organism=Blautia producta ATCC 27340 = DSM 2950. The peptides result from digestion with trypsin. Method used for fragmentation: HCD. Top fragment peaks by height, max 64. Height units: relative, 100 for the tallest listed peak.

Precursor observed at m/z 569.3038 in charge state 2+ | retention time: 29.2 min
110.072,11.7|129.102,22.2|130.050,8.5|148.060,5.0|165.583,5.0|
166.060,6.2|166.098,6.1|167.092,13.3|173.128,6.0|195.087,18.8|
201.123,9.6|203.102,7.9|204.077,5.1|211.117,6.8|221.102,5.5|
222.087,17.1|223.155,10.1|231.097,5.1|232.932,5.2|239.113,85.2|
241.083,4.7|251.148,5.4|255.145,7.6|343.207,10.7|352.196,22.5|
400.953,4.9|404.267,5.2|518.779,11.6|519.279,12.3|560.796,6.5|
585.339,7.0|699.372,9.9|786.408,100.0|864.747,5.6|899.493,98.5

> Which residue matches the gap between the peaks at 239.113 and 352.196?
The gap amounts to 113.083; the matching residue is leucine or isoleucine (L/I) at residue mass 113.084.

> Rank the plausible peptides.
- THISNIEAPR 99%

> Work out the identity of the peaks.
y7 = 786.408, y8 = 899.493, b2 = 239.113, b3 = 352.196, y9^2 isotope = 519.279, imm. H = 110.072, y9^2 = 518.779, y3 = 343.207, HI-28 internal = 223.155, y6 = 699.372, IS internal = 201.123, y2-17 = 255.145, y5 = 585.339, a2 = 211.117, IS-28 internal = 173.128, b2-18 = 221.102, HI internal = 251.148